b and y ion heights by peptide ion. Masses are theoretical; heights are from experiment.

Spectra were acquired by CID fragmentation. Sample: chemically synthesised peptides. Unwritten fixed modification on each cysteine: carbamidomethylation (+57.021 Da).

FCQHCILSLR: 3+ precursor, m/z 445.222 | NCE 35
175.119  3 "y1"
188.121  1 "y3^2"
244.663  2 "y4^2"
287.116  4 "b4^2"
288.203  5 "y2"
301.205  1 "y5^2"
308.106  29 "b2"
367.131  23 "b5^2"
375.235  57 "y3"
381.221  26 "y6^2"
423.673  25 "b6^2"
436.165  4 "b3"
449.750  2 "y7^2"
480.215  8 "b7^2"
488.319  100 "y4"
513.779  38 "y8^2"
523.731  1 "b8^2"
573.224  17 "b4"
580.273  1 "b9^2"
593.795  95 "y9^2"
601.403  20 "y5"
733.254  5 "b5"
761.434  11 "y6"
846.339  6 "b6"
898.493  1 "y7"
959.423  1 "b7"
1046.455  1 "b8"

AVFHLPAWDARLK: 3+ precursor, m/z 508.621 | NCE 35
147.113  1 "y1"
171.113  4 "b2"
208.653  1 "y3^2"
228.124  1 "b4^2"
244.171  9 "y4^2"
260.197  1 "y2"
301.685  3 "y5^2"
318.181  2 "b3"
333.192  1 "b6^2"
368.711  1 "b7^2"
394.724  12 "y6^2"
416.298  2 "y3"
430.243  2 "y7^2"
455.240  5 "b4"
461.750  7 "b8^2"
478.769  11 "y8^2"
487.335  20 "y4"
519.264  1 "b9^2"
535.311  25 "y9^2"
554.782  1 "b10^2"
568.324  10 "b5"
602.362  23 "y5"
603.841  29 "y10^2"
632.833  5 "b11^2"
665.377  1 "b6"
677.375  100 "y11^2"
689.375  8 "b12^2"
726.909  2 "y12^2"
736.414  15 "b7"
788.441  6 "y6"
859.478  1 "y7"
922.493  1 "b8"
956.531  12 "y8"
1037.520  3 "b9"
1069.615  2 "y9"

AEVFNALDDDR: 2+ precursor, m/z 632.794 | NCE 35
201.087  21 "b2"
290.146  31 "y2"
300.155  29 "b3"
405.173  30 "y3"
409.686  1 "y7^2"
447.224  14 "b4"
483.220  4 "y8^2"
520.200  75 "y4"
532.754  67 "y9^2"
561.267  20 "b5"
597.275  9 "y10^2"
633.284  1 "y5"
704.321  54 "y6"
745.388  21 "b7"
818.364  78 "y7"
860.415  11 "b8"
965.432  100 "y8"
975.442  12 "b9"
1064.501  47 "y9"
1090.469  5 "b10"

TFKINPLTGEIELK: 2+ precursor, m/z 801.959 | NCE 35
249.123  1 "b2"
260.197  5 "y2"
377.218  8 "b3"
389.239  3 "y3"
395.221  1 "y7^2"
407.745  1 "b7^2"
451.763  1 "y8^2"
458.269  1 "b8^2"
490.302  37 "b4"
500.290  1 "y9^2"
502.324  7 "y4"
551.301  1 "b10^2"
557.311  1 "y10^2"
604.345  28 "b5"
607.843  1 "b11^2"
631.366  2 "y5"
672.364  2 "b12^2"
677.901  62 "y12^2"
688.388  15 "y6"
701.398  2 "b6"
728.906  1 "b13^2"
751.435  5 "y13^2"
789.435  11 "y7"
814.482  3 "b7"
902.519  5 "y8"
915.530  7 "b8"
972.551  1 "b9"
999.572  100 "y9"
1101.594  6 "b10"
1113.615  93 "y10"
1214.678  5 "b11"
1226.699  50 "y11"
1343.721  15 "b12"
1354.794  4 "y12"
1456.805  7 "b13"
1501.862  1 "y13"

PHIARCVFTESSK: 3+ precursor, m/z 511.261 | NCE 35
147.113  1 "y1"
161.092  1 "y3^2"
174.605  1 "b3^2"
210.124  1 "b4^2"
225.613  1 "y4^2"
234.145  1 "y2"
235.119  26 "b2"
276.137  1 "y5^2"
288.174  1 "b5^2"
321.177  5 "y3"
348.203  3 "b3"
349.671  2 "y6^2"
368.190  2 "b6^2"
399.206  1 "y7^2"
417.724  5 "b7^2"
419.240  2 "b4"
450.219  1 "y4"
479.221  63 "y8^2"
491.258  7 "b8^2"
541.782  2 "b9^2"
551.267  4 "y5"
557.271  3 "y9^2"
575.341  1 "b5"
592.790  26 "y10^2"
606.303  7 "b10^2"
649.332  100 "y11^2"
649.819  100 "b11^2"
693.335  13 "b12^2"
698.336  7 "y6"
717.862  22 "y12^2"
735.372  1 "b6"
797.404  1 "y7"
834.440  1 "b7"
957.435  1 "y8"
981.509  1 "b8"
1082.556  1 "b9"
1113.536  1 "y9"
1184.573  1 "y10"
1211.599  1 "b10"

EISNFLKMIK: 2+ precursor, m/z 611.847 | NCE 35
243.134  12 "b2"
260.197  14 "y2"
330.166  4 "b3"
390.246  6 "y6^2"
391.237  39 "y3"
444.209  10 "b4"
447.267  11 "y7^2"
482.252  23 "b8^2"
490.784  84 "y8^2"
519.332  30 "y4"
538.794  13 "b9^2"
547.326  75 "y9^2"
591.277  22 "b5"
632.416  33 "y5"
704.361  17 "b6"
779.485  27 "y6"
832.456  10 "b7"
893.528  23 "y7"
963.497  32 "b8"
980.560  100 "y8"
1076.581  58 "b9"
1093.644  17 "y9"

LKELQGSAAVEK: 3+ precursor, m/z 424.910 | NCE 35
147.113  4 "y1"
186.118  1 "b3^2"
188.116  1 "y3^2"
223.634  5 "y4^2"
242.186  15 "b2"
242.660  15 "b4^2"
259.153  6 "y5^2"
276.155  8 "y2"
302.669  10 "y6^2"
306.689  59 "b5^2"
331.179  13 "y7^2"
335.200  5 "b6^2"
371.229  9 "b3"
375.224  25 "y3"
378.716  9 "b7^2"
395.209  13 "y8^2"
446.261  51 "y4"
449.753  4 "b9^2"
451.751  3 "y9^2"
484.313  12 "b4"
499.287  10 "b10^2"
516.272  14 "y10^2"
517.298  49 "y5"
563.809  3 "b11^2"
580.320  29 "y11^2"
604.330  17 "y6"
612.372  12 "b5"
661.352  100 "y7"
669.393  5 "b6"
756.425  3 "b7"
789.410  1 "y8"
827.462  2 "b8"
898.499  1 "b9"
902.494  1 "y9"
997.568  1 "b10"
1031.537  1 "y10"

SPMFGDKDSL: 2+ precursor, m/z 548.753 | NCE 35
185.092  6 "b2"
219.134  8 "y2"
289.145  1 "y5^2"
316.133  13 "b3"
334.161  1 "y3"
382.176  8 "b7^2"
391.190  3 "y7^2"
439.689  5 "b8^2"
456.710  37 "y8^2"
462.256  10 "y4"
463.201  37 "b4"
483.205  64 "b9^2"
505.237  43 "y9^2"
520.222  17 "b5"
577.283  10 "y5"
634.304  100 "y6"
635.249  27 "b6"
763.344  12 "b7"
781.373  80 "y7"
878.371  13 "b8"
912.413  33 "y8"
965.403  17 "b9"
1009.466  1 "y9"

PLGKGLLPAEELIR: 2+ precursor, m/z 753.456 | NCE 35
211.144  1 "b2"
268.166  3 "b3"
288.203  1 "y2"
340.229  1 "b7^2"
388.755  1 "b8^2"
396.261  14 "b4"
401.287  2 "y3"
414.235  1 "y7^2"
424.274  1 "b9^2"
453.282  3 "b5"
527.319  1 "y9^2"
530.330  5 "y4"
553.316  1 "b11^2"
566.366  13 "b6"
609.858  1 "b12^2"
619.877  7 "y11^2"
648.388  15 "y12^2"
659.372  2 "y5"
666.400  1 "b13^2"
679.450  46 "b7"
704.930  6 "y13^2"
730.409  2 "y6"
776.503  1 "b8"
827.462  100 "y7"
847.540  1 "b9"
940.546  35 "y8"
976.583  2 "b10"
1053.630  11 "y9"
1105.625  2 "b11"
1110.652  51 "y10"
1218.709  1 "b12"
1238.747  1 "y11"
1295.768  5 "y12"
1331.793  2 "b13"
1408.852  1 "y13"

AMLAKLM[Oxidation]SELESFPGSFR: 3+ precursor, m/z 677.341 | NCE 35
203.085  1 "b2"
205.113  1 "y3^2"
258.154  1 "b5^2"
282.150  9 "y5^2"
316.169  2 "b3"
322.187  1 "y2"
355.685  2 "y6^2"
387.206  2 "b4"
388.214  1 "b7^2"
399.201  1 "y7^2"
409.219  2 "y3"
463.722  1 "y8^2"
466.241  6 "y4"
496.251  5 "b9^2"
515.301  3 "b5"
520.264  5 "y9^2"
552.793  10 "b10^2"
563.294  100 "y5"
617.315  22 "b11^2"
628.301  6 "y11^2"
628.385  6 "b6"
660.831  31 "b12^2"
701.819  1 "y12^2"
710.362  14 "y6"
734.365  27 "b13^2"
758.361  1 "y13^2"
775.420  4 "b7"
782.891  2 "b14^2"
797.394  22 "y7"
811.402  2 "b15^2"
822.409  3 "y14^2"
854.918  1 "b16^2"
857.927  3 "y15^2"
862.453  2 "b8"
914.469  16 "y16^2"
926.437  10 "y8"
928.452  3 "b17^2"
979.989  1 "y17^2"
991.495  7 "b9"
1039.521  2 "y9"
1104.579  3 "b10"
1168.563  1 "y10"
1233.622  1 "b11"
1255.595  1 "y11"
1320.654  1 "b12"
1467.722  2 "b13"
1643.810  1 "y14"